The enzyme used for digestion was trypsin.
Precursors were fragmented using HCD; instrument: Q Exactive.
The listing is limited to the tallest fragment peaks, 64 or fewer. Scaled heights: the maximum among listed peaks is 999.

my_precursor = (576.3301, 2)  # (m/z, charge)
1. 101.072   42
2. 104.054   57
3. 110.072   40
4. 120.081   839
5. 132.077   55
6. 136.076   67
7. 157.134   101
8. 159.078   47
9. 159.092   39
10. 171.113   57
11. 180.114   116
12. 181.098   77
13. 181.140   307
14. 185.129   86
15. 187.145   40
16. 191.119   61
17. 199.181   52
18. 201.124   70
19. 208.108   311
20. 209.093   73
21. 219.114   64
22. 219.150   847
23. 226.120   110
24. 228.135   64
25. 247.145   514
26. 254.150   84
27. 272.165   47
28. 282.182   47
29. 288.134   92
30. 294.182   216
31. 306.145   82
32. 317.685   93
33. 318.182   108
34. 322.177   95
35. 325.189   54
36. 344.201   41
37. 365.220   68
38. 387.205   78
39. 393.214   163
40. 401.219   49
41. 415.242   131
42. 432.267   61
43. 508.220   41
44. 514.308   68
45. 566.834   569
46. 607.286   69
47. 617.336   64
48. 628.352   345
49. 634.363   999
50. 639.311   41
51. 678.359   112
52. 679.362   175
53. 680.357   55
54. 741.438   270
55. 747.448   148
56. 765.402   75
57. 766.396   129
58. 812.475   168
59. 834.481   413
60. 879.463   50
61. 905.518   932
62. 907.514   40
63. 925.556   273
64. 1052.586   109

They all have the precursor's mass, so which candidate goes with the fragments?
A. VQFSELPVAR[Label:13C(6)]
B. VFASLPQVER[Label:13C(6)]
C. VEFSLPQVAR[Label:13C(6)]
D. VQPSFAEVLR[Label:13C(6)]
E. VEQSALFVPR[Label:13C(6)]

Candidate B, VFASLPQVER[Label:13C(6)]. Tally of matched b and y ions: 3 for A, 9 for B, 2 for C, 4 for D and 2 for E.

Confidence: 99%
Fragment matches:
634.36,y5
905.52,y8
219.15,a2
120.08,imm F
247.15,b2
834.48,y7
181.14,y1
747.45,y6
226.12,PQ internal
1052.59,y9
318.18,b3
317.69,y5^2
288.13,FAS-H2O internal
306.15,FAS internal
387.21,b4-H2O
201.12,SL internal
365.22,y6-H2O^2
228.14,QV internal
219.11,FA internal
617.34,y5-NH3
191.12,FA-CO internal
325.19,PQV internal
159.08,AS internal
101.07,imm Q